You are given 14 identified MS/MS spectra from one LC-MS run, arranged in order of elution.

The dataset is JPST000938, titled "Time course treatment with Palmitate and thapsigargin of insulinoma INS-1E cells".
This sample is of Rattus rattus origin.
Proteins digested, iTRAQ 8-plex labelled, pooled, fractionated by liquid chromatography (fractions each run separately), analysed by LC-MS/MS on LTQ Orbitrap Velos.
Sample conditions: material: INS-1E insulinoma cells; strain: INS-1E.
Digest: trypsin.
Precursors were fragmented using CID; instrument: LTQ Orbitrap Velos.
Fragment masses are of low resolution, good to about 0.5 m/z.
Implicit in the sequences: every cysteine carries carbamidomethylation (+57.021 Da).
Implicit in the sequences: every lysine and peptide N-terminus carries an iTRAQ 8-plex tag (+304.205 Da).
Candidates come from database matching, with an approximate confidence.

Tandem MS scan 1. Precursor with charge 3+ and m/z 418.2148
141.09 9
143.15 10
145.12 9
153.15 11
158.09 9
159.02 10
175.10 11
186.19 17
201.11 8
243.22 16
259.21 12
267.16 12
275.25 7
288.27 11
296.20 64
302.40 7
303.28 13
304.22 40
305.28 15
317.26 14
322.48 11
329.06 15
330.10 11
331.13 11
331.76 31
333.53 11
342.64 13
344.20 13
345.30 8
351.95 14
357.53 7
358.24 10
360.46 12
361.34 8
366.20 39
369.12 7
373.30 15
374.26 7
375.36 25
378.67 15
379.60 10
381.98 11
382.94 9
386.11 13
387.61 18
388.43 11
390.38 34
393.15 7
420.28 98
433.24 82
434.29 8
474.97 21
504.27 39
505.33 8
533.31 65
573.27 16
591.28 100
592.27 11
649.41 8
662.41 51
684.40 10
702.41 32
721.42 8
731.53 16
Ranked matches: {"DLESAEER": "high"}
Mods: only the fixed ones; Share of listed intensity explained: 51%; Bonds covered: 7 of 7; Protein match: 26S proteasome non-ATPase regulatory subunit 3 (Psmd3, A6HIT6)
Peak assignments:
y1: 175.10
y2: 304.22
y3: 433.24
y4: 504.27
y5: 591.28
y5 2+: 296.20
b1: 420.28
b2: 533.31
b3: 662.41
b4 2+: 375.36
y1-NH3: 158.09
b4-H2O 2+: 366.20
y3 isotope: 434.29
y5 isotope: 592.27

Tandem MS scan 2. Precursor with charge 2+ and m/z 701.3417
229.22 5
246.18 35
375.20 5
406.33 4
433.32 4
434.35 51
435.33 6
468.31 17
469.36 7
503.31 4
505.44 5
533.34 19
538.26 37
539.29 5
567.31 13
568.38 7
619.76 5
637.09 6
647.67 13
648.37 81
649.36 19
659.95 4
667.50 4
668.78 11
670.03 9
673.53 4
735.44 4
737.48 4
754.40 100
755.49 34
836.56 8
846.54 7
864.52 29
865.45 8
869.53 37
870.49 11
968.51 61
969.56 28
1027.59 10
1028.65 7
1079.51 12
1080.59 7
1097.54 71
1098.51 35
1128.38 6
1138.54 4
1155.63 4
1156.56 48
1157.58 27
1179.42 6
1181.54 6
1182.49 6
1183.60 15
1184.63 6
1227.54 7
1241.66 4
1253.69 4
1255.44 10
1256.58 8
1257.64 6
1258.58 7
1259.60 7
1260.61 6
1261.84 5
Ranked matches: {"EVDSEYEAR": "high"}
Mods: only the fixed ones; Share of listed intensity explained: 65%; Bonds covered: 8 of 8
Peak assignments:
y2: 246.18
y3: 375.20
y4: 538.26
y5: 667.50
y6: 754.40
y7: 869.53
y8: 968.51
b1: 434.35
b2: 533.34
b3: 648.37
b4: 735.44
b5: 864.52
b6: 1027.59
b7: 1156.56
b8: 1227.54
y2-NH3: 229.22
b5-H2O: 846.54
b7-H2O: 1138.54
a1: 406.33
a2: 505.44
a5: 836.56
y4 isotope: 539.29
y6 isotope: 755.49
b5 isotope: 865.45
y7 isotope: 870.49
y8 isotope: 969.56
b6 isotope: 1028.65
b7 isotope: 1157.58

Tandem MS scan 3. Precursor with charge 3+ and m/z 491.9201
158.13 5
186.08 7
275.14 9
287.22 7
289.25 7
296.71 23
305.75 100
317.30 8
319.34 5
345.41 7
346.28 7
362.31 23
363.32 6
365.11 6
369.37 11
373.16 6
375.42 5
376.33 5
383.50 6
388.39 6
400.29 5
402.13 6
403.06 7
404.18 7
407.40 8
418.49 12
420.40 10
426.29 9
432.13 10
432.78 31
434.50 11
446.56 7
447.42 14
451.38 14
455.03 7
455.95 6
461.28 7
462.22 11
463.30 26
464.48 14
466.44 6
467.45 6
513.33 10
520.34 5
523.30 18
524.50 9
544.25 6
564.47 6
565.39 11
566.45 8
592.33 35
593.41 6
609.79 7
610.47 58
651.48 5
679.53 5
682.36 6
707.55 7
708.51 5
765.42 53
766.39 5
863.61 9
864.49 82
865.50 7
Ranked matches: {"TDEDVPSGPPR": "high"}
Mods: only the fixed ones; Share of listed intensity explained: 46%; Bonds covered: 5 of 10
Peak assignments:
y3: 369.37
y4: 426.29
y5: 513.33
y6: 610.47
y6 2+: 305.75
b4: 765.42
b5: 864.49
b5 2+: 432.78
y1-NH3: 158.13
y6-H2O 2+: 296.71
b4 isotope: 766.39
b5 isotope: 865.50

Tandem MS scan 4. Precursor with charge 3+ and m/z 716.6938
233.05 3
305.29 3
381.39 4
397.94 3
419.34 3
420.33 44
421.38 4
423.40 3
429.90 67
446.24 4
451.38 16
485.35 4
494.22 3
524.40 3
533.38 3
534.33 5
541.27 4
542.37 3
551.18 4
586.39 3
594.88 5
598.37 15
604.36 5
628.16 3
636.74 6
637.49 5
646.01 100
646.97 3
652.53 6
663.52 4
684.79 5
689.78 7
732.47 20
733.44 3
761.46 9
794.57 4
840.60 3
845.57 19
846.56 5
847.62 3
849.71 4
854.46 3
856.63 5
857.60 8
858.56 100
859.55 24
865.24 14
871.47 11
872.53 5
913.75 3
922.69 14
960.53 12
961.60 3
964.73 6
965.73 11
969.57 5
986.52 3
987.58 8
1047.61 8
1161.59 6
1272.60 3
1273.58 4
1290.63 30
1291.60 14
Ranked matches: {"DPSQIDSNEPYM(+15.99)K": "high"}
Mods: oxidation on M12; Share of listed intensity explained: 76%; Bonds covered: 11 of 12; Protein match: Eukaryotic translation initiation factor 3 subunit I (Eif3i, B0BNA7)
Peak assignments:
y1: 451.38
y2: 598.37
y3: 761.46
y3 2+: 381.39
y4: 858.56
y4 2+: 429.90
y5: 987.58
y7 2+: 594.88
y8 2+: 652.53
y12 2+: 865.24
b1: 420.33
b3: 604.36
b4: 732.47
b5: 845.57
b6: 960.53
b7: 1047.61
b7 2+: 524.40
b8: 1161.59
b9: 1290.63
b9 2+: 646.01
y5-H2O: 969.57
b1 isotope: 421.38
b4 isotope: 733.44
b5 isotope: 846.56
y4 isotope: 859.55
b6 isotope: 961.60
b9 isotope: 1291.60

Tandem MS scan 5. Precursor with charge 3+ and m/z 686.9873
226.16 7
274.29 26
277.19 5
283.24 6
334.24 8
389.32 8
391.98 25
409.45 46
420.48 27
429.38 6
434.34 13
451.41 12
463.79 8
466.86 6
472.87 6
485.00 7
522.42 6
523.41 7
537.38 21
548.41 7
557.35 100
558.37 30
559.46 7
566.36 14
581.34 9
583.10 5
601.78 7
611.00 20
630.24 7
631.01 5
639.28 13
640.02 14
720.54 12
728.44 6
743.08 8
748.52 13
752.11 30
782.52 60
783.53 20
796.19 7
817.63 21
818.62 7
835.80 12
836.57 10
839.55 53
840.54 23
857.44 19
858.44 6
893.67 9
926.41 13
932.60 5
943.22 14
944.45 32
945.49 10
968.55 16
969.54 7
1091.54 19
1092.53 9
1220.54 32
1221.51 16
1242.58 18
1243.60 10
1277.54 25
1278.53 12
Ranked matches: {"EM(+15.99)M(+15.99)ESFEGPQPADVR": "high"}
Mods: oxidation on M2 and oxidation on M3; Share of listed intensity explained: 68%; Bonds covered: 12 of 14; Protein match: RNA-binding protein 5 (Rbm5, B2GV05)
Peak assignments:
y2: 274.29
y3: 389.32
y5: 557.35
y7: 782.52
y7 2+: 391.98
y8: 839.55
y8 2+: 420.48
y9: 968.55
y9 2+: 485.00
b1: 434.34
b2: 581.34
b3: 728.44
b4: 857.44
b5: 944.45
b6: 1091.54
b7: 1220.54
b7 2+: 611.00
b8: 1277.54
b8 2+: 639.28
b10 2+: 752.11
b12 2+: 835.80
b13 2+: 893.67
b14 2+: 943.22
b5-H2O: 926.41
b8-H2O 2+: 630.24
b10-H2O 2+: 743.08
y7 isotope: 783.53
y8 isotope: 840.54
b4 isotope: 858.44
b5 isotope: 945.49
y9 isotope: 969.54
b6 isotope: 1092.53
b7 isotope: 1221.51
b8 isotope: 1278.53

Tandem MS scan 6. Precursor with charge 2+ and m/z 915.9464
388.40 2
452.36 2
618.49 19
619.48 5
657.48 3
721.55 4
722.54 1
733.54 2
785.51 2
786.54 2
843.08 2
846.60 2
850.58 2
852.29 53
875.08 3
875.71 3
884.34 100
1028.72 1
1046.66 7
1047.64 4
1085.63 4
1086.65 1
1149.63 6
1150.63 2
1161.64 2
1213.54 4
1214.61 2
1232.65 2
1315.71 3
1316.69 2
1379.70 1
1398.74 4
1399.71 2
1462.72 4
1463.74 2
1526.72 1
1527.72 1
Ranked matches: {"M(+15.99)M(+15.99)ADEALDSGLVSR": "fairly high"}
Mods: oxidation on M1 and oxidation on M2; Share of listed intensity explained: 18%; Bonds covered: 5 of 13; Protein match: Delta(3,5)-Delta(2,4)-dienoyl-CoA isomerase, mitochondrial (Ech1, Q62651)
Peak assignments:
y6: 618.49
y7: 733.54
y10: 1046.66
y12: 1232.65
b1: 452.36
b4: 785.51
b8: 1213.54
y6 isotope: 619.48
y10 isotope: 1047.64

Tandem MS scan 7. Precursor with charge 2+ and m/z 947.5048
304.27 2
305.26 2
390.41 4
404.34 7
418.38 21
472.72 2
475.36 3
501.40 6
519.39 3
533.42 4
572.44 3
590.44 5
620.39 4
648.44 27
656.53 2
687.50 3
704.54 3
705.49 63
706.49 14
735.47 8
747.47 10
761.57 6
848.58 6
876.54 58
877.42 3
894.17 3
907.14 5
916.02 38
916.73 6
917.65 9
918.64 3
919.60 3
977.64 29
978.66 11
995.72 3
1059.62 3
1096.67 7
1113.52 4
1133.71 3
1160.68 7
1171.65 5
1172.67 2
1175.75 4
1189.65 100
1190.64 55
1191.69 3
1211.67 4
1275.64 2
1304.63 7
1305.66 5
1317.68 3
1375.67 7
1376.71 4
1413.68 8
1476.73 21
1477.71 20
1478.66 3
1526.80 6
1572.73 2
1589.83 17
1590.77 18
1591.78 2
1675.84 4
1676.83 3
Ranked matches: {"LTADPDSEIATTSLR": "high"}
Mods: only the fixed ones; Share of listed intensity explained: 67%; Bonds covered: 8 of 14
Peak assignments:
y6: 648.44
y7: 761.57
y9: 977.64
y11: 1189.65
y12: 1304.63
y13: 1375.67
y14: 1476.73
b1: 418.38
b2: 519.39
b3: 590.44
b4: 705.49
b6: 917.65
b8: 1133.71
b10: 1317.68
y11-H2O: 1171.65
b2-H2O: 501.40
b3-H2O: 572.44
b4-H2O: 687.50
b13-NH3: 1589.83
a1: 390.41
b4 isotope: 706.49
b6 isotope: 918.64
y9 isotope: 978.66
y11 isotope: 1190.64
y12 isotope: 1305.66
y13 isotope: 1376.71
y14 isotope: 1477.71
b13-NH3 isotope: 1590.77

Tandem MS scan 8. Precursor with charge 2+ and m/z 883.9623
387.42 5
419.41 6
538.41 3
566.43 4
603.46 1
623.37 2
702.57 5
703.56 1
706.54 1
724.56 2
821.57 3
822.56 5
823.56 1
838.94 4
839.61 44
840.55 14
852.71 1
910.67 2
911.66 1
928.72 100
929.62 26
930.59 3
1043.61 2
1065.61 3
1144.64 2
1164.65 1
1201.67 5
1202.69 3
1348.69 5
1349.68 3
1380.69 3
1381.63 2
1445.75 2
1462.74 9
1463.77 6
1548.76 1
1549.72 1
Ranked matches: {"NFGTDPEVTDLVR": "high"}
Mods: only the fixed ones; Share of listed intensity explained: 89%; Bonds covered: 8 of 12; Protein match: Carboxypeptidase D (Cpd, Q9JHW1)
Peak assignments:
y3: 387.42
y5: 603.46
y6: 702.57
y8: 928.72
y9: 1043.61
y11: 1201.67
y12: 1348.69
b1: 419.41
b2: 566.43
b3: 623.37
b4: 724.56
b5: 839.61
b7: 1065.61
b8: 1164.65
b10: 1380.69
y8-H2O: 910.67
b4-H2O: 706.54
b5-H2O: 821.57
b5-NH3: 822.56
a2: 538.41
y6 isotope: 703.56
b5-NH3 isotope: 823.56
b5 isotope: 840.55
y8 isotope: 929.62
y11 isotope: 1202.69
y12 isotope: 1349.68
b10 isotope: 1381.63

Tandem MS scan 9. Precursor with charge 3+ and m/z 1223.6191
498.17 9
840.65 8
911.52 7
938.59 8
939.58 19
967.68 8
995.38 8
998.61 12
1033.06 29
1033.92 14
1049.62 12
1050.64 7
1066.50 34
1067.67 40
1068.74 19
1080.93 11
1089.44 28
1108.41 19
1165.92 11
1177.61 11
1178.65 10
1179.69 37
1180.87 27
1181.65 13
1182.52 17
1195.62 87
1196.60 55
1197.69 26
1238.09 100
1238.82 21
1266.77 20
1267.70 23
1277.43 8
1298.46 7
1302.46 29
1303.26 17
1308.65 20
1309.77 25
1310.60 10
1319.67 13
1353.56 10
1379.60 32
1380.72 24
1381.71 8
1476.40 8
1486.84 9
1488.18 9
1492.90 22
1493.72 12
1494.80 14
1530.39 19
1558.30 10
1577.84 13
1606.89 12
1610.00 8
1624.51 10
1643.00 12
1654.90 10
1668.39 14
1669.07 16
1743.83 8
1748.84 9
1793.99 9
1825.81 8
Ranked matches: {"EAAYQAGLASPENSEQLIIALEPEAASIYCR": "fairly high"}
Mods: only the fixed ones; Share of listed intensity explained: 52%; Bonds covered: 11 of 30; Protein match: Heat shock 70 kDa protein 12A (Hspa12a, A0A8I6A691)
Peak assignments:
y3: 498.17
y7: 840.65
y9: 1066.50
y10: 1195.62
y11: 1308.65
y12: 1379.60
b6: 938.59
b7: 995.38
b9: 1179.69
b10: 1266.77
b13: 1606.89
b21 2+: 1238.09
b22 2+: 1302.46
y9-NH3: 1049.62
y10-H2O: 1177.61
a10: 1238.82
y19 2+ or b18 2+: 1089.44
b12 or y13: 1492.90
y9-NH3 isotope: 1050.64
y10-H2O isotope: 1178.65
b9 isotope: 1180.87
y10 isotope: 1196.60
y12 isotope: 1380.72

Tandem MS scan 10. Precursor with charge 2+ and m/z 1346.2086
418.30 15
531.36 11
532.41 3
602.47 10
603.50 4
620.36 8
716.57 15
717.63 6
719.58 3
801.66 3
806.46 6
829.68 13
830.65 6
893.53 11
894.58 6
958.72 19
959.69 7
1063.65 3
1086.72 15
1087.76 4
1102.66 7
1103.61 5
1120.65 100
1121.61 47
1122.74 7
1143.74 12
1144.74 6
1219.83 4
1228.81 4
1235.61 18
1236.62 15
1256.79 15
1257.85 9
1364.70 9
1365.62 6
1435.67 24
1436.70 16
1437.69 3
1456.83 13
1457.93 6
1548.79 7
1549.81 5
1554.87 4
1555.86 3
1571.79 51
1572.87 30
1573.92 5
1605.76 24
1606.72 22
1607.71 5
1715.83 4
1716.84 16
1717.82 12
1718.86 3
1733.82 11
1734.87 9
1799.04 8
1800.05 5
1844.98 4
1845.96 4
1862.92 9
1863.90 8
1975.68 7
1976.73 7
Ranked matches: {"ILANLEQGLAEDGGLSSVTQESR": "high"}
Mods: only the fixed ones; Share of listed intensity explained: 93%; Bonds covered: 17 of 22; Protein match: Trafficking protein particle complex subunit 12 (Trappc12, D3ZE49)
Peak assignments:
y5: 620.36
y6: 719.58
y7: 806.46
y8: 893.53
y10: 1063.65
y11: 1120.65
y12: 1235.61
y13: 1364.70
y14: 1435.67
y15: 1548.79
y16: 1605.76
y17: 1733.82
y18: 1862.92
b1: 418.30
b2: 531.36
b3: 602.47
b4: 716.57
b5: 829.68
b6: 958.72
b7: 1086.72
b8: 1143.74
b9: 1256.79
b11: 1456.83
b12: 1571.79
b15: 1799.04
y11-H2O: 1102.66
y17-H2O: 1715.83
y17-NH3: 1716.84
y18-H2O: 1844.98
b12-NH3: 1554.87
a5: 801.66
a9: 1228.81
b2 isotope: 532.41
b3 isotope: 603.50
b4 isotope: 717.63
b5 isotope: 830.65
y8 isotope: 894.58
b6 isotope: 959.69
b7 isotope: 1087.76
y11 isotope: 1121.61
b8 isotope: 1144.74
y12 isotope: 1236.62
b9 isotope: 1257.85
y13 isotope: 1365.62
y14 isotope: 1436.70
b11 isotope: 1457.93
y15 isotope: 1549.81
b12-NH3 isotope: 1555.86
b12 isotope: 1572.87
y16 isotope: 1606.72
y17-NH3 isotope: 1717.82
y17 isotope: 1734.87
b15 isotope: 1800.05
y18 isotope: 1863.90

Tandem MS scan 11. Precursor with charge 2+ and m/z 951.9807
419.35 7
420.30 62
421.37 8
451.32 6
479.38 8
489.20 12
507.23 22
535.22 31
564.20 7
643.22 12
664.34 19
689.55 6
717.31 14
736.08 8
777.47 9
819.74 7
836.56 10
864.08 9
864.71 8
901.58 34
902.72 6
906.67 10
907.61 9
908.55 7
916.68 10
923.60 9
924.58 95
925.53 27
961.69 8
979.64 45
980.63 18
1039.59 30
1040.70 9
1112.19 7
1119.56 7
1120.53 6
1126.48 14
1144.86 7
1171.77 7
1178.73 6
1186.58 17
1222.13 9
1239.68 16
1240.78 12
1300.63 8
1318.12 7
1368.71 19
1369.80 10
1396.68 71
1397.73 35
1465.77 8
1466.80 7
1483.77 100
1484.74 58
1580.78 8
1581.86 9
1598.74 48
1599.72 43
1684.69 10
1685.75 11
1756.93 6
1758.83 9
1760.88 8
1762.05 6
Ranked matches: {"DSPLFDFIESCLR": "high"}
Mods: only the fixed ones; Share of listed intensity explained: 67%; Bonds covered: 8 of 12; Protein match: Coatomer subunit gamma-1 (Copg1, Q4AEF8)
Peak assignments:
y4: 535.22
y5: 664.34
y6: 777.47
y7: 924.58
y8: 1039.59
y9: 1186.58
y11: 1396.68
y12: 1483.77
b1: 420.30
b2: 507.23
b4: 717.31
b6: 979.64
b7: 1126.48
b8: 1239.68
b9: 1368.71
y12-H2O: 1465.77
b2-H2O: 489.20
a2: 479.38
a4: 689.55
a5: 836.56
b1 isotope: 421.37
y7 isotope: 925.53
b6 isotope: 980.63
y8 isotope: 1040.70
b8 isotope: 1240.78
b9 isotope: 1369.80
y11 isotope: 1397.73
y12 isotope: 1484.74

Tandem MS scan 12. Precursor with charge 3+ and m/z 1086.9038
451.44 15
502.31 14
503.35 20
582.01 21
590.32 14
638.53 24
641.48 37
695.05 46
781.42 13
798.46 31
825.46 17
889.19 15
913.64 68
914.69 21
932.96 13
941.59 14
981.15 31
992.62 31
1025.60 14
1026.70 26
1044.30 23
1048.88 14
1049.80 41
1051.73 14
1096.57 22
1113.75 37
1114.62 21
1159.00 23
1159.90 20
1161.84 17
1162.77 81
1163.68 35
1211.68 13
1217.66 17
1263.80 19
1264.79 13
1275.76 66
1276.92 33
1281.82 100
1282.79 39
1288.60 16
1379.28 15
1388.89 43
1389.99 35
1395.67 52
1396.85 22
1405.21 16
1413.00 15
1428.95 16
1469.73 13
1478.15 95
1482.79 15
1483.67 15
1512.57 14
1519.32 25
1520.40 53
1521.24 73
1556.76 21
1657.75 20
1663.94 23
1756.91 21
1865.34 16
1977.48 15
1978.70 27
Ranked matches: {"ATLSSEVGIIICDISNPASLDEM(+15.99)AK": "high"}
Mods: oxidation on M23; Share of listed intensity explained: 58%; Bonds covered: 12 of 24; Protein match: Saccharopine dehydrogenase-like oxidoreductase (Sccpdh, Q6AY30)
Peak assignments:
y1: 451.44
y5: 913.64
y6: 1026.70
y7: 1113.75
y9: 1281.82
y9 2+: 641.48
y10: 1395.67
y11: 1482.79
b3: 590.32
b9: 1162.77
b9 2+: 582.01
b10: 1275.76
b10 2+: 638.53
b11: 1388.89
b11 2+: 695.05
b13: 1663.94
b14 2+: 889.19
b15 2+: 932.96
y4-NH3: 781.42
y9-H2O: 1263.80
y4 or y12 2+: 798.46
b7 or y15 2+: 992.62
y7-NH3 or y17-H2O 2+: 1096.57
y5 isotope: 914.69
y7 isotope: 1114.62
b9 isotope: 1163.68
y9-H2O isotope: 1264.79
b10 isotope: 1276.92
y9 isotope: 1282.79
b11 isotope: 1389.99
y10 isotope: 1396.85
y11 isotope: 1483.67

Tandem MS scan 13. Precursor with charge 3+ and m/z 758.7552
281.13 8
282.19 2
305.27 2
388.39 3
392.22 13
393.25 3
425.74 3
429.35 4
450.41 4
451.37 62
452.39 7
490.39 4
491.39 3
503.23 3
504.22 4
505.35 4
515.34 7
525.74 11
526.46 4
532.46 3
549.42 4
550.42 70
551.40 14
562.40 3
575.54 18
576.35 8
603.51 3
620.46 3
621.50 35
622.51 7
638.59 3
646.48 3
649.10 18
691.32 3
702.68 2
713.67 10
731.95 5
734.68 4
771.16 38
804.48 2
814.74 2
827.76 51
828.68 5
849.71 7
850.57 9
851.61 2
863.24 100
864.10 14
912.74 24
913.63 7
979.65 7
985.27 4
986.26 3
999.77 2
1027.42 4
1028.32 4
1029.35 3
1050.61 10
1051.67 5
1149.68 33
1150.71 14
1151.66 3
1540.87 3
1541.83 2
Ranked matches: {"ADM(+15.99)VIEAVFEDLAVK": "high"}
Mods: oxidation on M3; Share of listed intensity explained: 78%; Bonds covered: 10 of 14; Protein match: Trifunctional enzyme subunit alpha, mitochondrial (Hadha, Q64428)
Peak assignments:
y1: 451.37
y2: 550.42
y3: 621.50
y4: 734.68
y5: 849.71
b5: 850.57
b6: 979.65
b7: 1050.61
b7 2+: 525.74
b8: 1149.68
b8 2+: 575.54
b9 2+: 649.10
b10 2+: 713.67
b11: 1540.87
b11 2+: 771.16
b12 2+: 827.76
b13 2+: 863.24
b14 2+: 912.74
y2-H2O: 532.46
y3-H2O: 603.51
b3-H2O: 620.46
y1 isotope: 452.39
y2 isotope: 551.40
y3 isotope: 622.51
b5 isotope: 851.61
b7 isotope: 1051.67
b8 isotope: 1150.71
b11 isotope: 1541.83

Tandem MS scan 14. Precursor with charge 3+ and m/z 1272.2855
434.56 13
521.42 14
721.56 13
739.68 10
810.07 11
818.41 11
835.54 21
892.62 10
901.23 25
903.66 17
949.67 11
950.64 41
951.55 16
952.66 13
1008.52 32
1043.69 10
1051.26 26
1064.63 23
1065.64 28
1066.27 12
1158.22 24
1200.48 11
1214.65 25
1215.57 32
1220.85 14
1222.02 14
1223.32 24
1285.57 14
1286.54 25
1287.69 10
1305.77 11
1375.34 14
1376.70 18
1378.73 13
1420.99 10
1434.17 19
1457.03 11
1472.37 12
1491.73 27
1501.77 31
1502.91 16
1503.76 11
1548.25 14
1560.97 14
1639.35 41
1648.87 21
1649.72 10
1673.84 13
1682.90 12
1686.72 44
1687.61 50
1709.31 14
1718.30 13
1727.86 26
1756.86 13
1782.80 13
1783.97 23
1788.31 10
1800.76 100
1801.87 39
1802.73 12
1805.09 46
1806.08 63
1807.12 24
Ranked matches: {"SGM(+15.99)YEYYASEGQNPLPFALAELIDNSLSATSR": "high"}
Mods: oxidation on M3; Share of listed intensity explained: 48%; Bonds covered: 13 of 31
Peak assignments:
y4: 434.56
y5: 521.42
y7: 721.56
y8: 835.54
y9: 950.64
y12: 1305.77
y15: 1560.97
y17: 1805.09
y19 2+: 1008.52
b7: 1214.65
b8: 1285.57
b10: 1501.77
b12: 1686.72
b13: 1800.76
y8-NH3: 818.41
b13-H2O: 1782.80
y13 or b22 2+: 1376.70
y9 isotope: 951.55
b10 isotope: 1502.91
b12 isotope: 1687.61
b13 isotope: 1801.87
y17 isotope: 1806.08